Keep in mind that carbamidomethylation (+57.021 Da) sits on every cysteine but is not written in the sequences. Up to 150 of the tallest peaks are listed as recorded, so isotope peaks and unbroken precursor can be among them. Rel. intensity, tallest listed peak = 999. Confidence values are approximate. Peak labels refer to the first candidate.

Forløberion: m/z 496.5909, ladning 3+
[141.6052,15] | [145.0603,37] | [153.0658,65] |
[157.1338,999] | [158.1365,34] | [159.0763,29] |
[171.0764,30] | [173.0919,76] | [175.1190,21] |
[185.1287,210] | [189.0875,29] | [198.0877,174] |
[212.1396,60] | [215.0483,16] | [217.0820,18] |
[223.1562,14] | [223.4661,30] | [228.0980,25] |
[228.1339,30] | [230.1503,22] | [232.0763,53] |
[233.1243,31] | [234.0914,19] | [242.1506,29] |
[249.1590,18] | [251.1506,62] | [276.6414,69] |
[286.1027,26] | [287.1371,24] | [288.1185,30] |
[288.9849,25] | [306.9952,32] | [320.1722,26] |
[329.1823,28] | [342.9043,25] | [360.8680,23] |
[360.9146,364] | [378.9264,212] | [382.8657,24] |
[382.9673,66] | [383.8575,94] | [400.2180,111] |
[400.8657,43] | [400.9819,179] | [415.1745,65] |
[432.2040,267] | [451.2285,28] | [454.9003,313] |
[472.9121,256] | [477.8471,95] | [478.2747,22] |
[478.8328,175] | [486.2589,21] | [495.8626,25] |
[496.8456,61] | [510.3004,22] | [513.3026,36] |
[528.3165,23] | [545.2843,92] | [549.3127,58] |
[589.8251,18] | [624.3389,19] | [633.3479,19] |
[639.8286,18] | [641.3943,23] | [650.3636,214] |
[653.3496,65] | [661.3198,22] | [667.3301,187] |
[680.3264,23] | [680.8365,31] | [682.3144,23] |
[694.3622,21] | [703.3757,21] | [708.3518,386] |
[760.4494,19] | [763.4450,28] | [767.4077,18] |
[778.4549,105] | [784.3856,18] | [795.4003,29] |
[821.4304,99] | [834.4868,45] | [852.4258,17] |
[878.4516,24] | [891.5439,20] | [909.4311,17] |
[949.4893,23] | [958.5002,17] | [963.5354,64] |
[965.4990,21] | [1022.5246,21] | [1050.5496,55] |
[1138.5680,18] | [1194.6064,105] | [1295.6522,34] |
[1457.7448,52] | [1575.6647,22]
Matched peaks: y1 = 175.12; y3-17 = 415.17; y3 = 432.20; y4 = 545.28; b5 = 667.33; y10^2 = 680.33; y5 = 708.35; y6 = 821.43; y7 = 958.50; b10-18 = 1295.65
Proposed peptides:
1. KNWTHIYIPCR 0.99
Chemical formula: C68H102N20O16S
Theoretical neutral mass: 1486.7503 Da
Error: +0.4 ppm
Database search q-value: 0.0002
From protein: 1,4-alpha-glucan-branching enzyme (BJF96_g6249, A0A2J8DY59)
Position in protein: 683-693
Species: Verticillium dahliae
Precursor neutral mass: 1486.751 Da
Residues whose order the peaks leave open: N2-T4, P9-C10

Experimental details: Sample: Verticillium dahliae JR2. Conditions of this sample: strain: JR2; material: mycelium; medium: simulated xylem medium; time: 2 days; extract: GFP pull-down eluate. Protease for the digest: trypsin. For these measurements the instrument was Q Exactive HF. Processing: isotope clusters collapsed and converted to charge 1; other peaks left as measured.